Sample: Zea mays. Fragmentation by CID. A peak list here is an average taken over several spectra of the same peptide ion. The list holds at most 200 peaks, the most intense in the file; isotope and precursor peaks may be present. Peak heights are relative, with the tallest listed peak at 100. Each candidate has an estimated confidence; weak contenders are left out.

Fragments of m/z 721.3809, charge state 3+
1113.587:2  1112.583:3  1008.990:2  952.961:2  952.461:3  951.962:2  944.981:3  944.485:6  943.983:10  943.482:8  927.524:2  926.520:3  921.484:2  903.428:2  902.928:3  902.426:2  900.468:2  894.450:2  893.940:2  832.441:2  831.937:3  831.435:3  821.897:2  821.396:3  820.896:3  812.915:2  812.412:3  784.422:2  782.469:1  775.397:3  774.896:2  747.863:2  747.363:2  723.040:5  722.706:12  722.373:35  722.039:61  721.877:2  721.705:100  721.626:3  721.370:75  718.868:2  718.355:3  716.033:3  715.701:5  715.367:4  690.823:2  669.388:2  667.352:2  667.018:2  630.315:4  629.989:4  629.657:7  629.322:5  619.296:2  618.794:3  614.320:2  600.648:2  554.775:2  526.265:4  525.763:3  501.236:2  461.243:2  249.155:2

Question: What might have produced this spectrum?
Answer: YISHLIGHEGEGSLFYVLK
Assignment confidence: 99%
Other contenders: -

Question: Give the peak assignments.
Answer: p^3 iso1 at 721.705 | p^3 at 721.370 | p^3 iso2 at 722.039 | p^3 iso3 at 722.373 | y17^2 iso1 at 943.983 | y17^2 at 943.482 | y17^3 iso1 at 629.657 | y17^2 iso2 at 944.485 | y17^3 at 629.322 | p-NH3^3 at 715.701 | y17^3 iso2 at 629.989 | b9^2 iso1 at 526.265 | y17^3 iso3 at 630.315 | p-H2O^3 at 715.367 | b9^2 at 525.763 | p-NH3^3 iso1 at 716.033 | y8 at 926.520 | b11^2 at 618.794 | b15^2 at 820.896 | b15^2 iso1 at 821.396 | y17^2 iso3 at 944.981 | b16^2 iso1 at 902.928 | y15^2 at 831.435 | y15^2 iso1 at 831.937 | b17^2 iso1 at 952.461 | y13^2 at 718.355 | y14^2 iso1 at 775.397 | y10 at 1112.583 | b11^2 iso1 at 619.296 | b16^2 at 902.426 | b8^2 at 461.243 | a2 at 249.155 | b5 at 614.320 | y15^2 iso2 at 832.441 | y8 iso1 at 927.524 | y13^2 iso1 at 718.868 | b14^2 iso1 at 747.863 | y14^2 at 774.896 | b17^2 at 951.962 | b13^2 at 690.823 | b14^2 at 747.363 | y18^3 iso1 at 667.352 | b7 at 784.422 | y10 iso1 at 1113.587 | y18^3 at 667.018 | y5 at 669.388 | b8 at 921.484 | b15^2 iso2 at 821.897 | b17^2 iso2 at 952.961 | b4 at 501.236 | b16^2 iso2 at 903.428 | y6 at 782.469